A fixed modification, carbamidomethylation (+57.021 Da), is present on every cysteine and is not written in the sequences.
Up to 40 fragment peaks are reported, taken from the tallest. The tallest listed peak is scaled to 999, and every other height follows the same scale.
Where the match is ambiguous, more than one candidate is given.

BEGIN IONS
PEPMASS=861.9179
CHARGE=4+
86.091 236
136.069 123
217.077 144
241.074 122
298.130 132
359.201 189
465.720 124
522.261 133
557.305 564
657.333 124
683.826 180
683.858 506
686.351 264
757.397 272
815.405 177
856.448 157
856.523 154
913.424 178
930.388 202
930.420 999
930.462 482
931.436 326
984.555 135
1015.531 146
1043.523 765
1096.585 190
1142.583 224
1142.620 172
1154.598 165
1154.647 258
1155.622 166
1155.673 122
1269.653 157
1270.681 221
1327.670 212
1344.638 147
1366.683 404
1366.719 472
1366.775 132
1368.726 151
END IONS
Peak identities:
ion	m/z
y3 +SPR	359.201
y7	856.448
y10 +GLQ	1154.598
b5	557.305
b6 +E	686.351
b7 +E	815.405
b8 +D	930.420
b8^2+	465.720
b9 +L	1043.523
b9^2+	522.261
b10 +V	1142.583
b12 +DS	1344.638
Putative peptide: RATLDEEDLVDSLSEGDAYPNGLQVNFHSPR
Confidence in the match: 90%
Modifications: none
Molecular formula: C147H226N42O54
Mass error: +5.7 ppm
Explained intensity: 39%
From protein: Endothelin-converting enzyme 1 (ECE1, P42892)
Species: Homo sapiens
Observed mass: 3443.642 Da

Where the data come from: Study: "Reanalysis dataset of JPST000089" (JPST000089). The sample was prepared from Homo sapiens. Peptides were identified with three search engines combined by a search-engine-independent score at 1% false discovery rate. Runs appear to be repeated analyses of one cell line without experimental groups. Fibroblast protein digest analysed without prefractionation on a 2 m monolithic silica C18 capillary column, TripleTOF 5600; searched with ProteinPilot, X!Tandem and Comet against UniProt/Swiss-Prot human, 1% FDR by target-decoy. The digesting enzyme was trypsin. Instrument used: TripleTOF 5600.